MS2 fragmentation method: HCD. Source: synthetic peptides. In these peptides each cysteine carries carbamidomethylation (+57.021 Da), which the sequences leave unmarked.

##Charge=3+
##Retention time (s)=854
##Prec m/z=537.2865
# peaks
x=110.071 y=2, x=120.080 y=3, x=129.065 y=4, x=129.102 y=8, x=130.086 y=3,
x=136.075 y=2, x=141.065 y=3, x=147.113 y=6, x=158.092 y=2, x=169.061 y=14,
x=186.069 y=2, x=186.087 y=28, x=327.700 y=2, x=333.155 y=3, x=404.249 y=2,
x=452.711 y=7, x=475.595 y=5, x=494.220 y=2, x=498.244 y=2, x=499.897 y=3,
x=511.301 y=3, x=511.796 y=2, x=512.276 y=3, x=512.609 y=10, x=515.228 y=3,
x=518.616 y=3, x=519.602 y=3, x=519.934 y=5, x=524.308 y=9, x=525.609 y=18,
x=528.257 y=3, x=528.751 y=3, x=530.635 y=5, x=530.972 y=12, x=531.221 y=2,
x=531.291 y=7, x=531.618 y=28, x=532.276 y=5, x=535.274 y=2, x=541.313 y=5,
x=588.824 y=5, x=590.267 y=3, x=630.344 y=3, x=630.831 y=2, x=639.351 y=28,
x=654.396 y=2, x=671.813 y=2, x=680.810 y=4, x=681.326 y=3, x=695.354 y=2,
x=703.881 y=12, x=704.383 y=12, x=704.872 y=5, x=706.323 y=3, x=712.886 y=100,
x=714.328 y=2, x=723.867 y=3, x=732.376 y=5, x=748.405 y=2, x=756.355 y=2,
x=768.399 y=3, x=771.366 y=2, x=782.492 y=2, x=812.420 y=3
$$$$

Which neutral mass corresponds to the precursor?
Neutral mass: 1608.838 Da; formula: (m/z − 1.00728) × 3.

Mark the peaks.
147.11  y1 +K
404.25  y4 +TGV
541.31  y5 +H
654.40  y6 +I
327.70  y6^2
782.49  y7 +K
524.31  y9^2 +HQ
588.82  y10^2 +E
639.35  y11^2 +T
712.89  y12^2 +F
475.60  y12^3
186.09  b2 +GQ
333.16  b3 +F
535.27  b9^2
732.38  b13^2
129.10  y1-H2O
130.09  y1-NH3
630.34  y11-H2O^2
630.83  y11-NH3^2
703.88  y12-H2O^2
704.38  y12-NH3^2
768.40  y13-NH3^2
169.06  b2-NH3
723.87  b13-NH3^2
158.09  a2
531.29  precursor-H2O^3
531.62  precursor-NH3^3
515.23  internal FTEH
110.07  immonium H
120.08  immonium F

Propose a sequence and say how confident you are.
{"GQFTEHQKIHTGVK": "99%"}